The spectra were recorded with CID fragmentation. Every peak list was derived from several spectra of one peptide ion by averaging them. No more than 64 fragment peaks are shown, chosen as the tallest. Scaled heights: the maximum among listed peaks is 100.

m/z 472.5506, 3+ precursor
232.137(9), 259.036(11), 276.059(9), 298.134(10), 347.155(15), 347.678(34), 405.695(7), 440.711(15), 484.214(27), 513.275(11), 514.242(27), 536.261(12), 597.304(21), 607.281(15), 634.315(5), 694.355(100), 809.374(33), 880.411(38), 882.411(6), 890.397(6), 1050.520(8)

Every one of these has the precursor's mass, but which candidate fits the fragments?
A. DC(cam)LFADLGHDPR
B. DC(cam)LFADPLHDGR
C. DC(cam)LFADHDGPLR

Candidate B: DC(cam)LFADPLHDGR. Compare the matched b and y ions: 7 for A, 11 for B and 7 for C.

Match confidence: 99%
Peak labels: 232.14: y2 | 276.06: b2 | 347.16: y3 | 347.68: y6(2+) | 440.71: y8(2+) | 484.21: y4 | 514.24: y9(2+) | 597.30: y5 | 694.36: y6 | 809.37: y7 | 880.41: y8